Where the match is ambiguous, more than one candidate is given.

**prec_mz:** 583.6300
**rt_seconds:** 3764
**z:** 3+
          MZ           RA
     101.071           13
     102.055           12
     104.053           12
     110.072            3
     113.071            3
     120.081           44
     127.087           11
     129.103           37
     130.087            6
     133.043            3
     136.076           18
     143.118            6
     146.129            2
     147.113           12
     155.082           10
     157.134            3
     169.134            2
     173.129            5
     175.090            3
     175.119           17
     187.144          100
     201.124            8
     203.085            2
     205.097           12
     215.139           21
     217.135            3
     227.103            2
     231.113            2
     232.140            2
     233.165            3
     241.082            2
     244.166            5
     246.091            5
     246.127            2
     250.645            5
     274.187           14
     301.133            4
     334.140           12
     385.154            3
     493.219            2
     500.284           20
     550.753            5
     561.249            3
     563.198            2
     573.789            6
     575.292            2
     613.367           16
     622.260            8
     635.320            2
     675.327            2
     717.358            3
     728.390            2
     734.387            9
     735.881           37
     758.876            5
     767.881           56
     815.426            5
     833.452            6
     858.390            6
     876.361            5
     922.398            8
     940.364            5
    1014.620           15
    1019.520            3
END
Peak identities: 175.119 is y1+ | 274.187 is y2+ | 500.284 is y4+ | 250.645 is y4++ | 613.367 is y5+ | 728.390 is y6+ | 815.426 is y7+ | 717.358 is y12++ | 767.881 is y13++ | 215.139 is b2+ | 735.881 is y13-CH4SO++ | 758.876 is y13-H2O++ | 187.144 is a2+ | 173.129 is int(TV-CO) | 201.124 is int(TV) | 227.103 is int(PE) | 102.055 is imm. E | 104.053 is imm. M
Best hit: TITVRDTM[Oxidation]SDLPEVR, very likely
Modifications: oxidation on M8
Precursor mass error: -5.3 ppm
Protein: DNA (cytosine-5)-methyltransferase 1 (DNMT1, P26358)
Species: Homo sapiens
Neutral mass: 1747.868 Da
Order not shown by the fragments: T1-I2, V4-M8, P12-E13

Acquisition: Derived from Homo sapiens. Recorded for this sample: strain: K562; material: nuclear fraction; extract: total protein; method: nanoLC-MS/MS Q Exactive Plus, data-dependent. Protein digestion was performed with trypsin. Fragment ions were generated by HCD.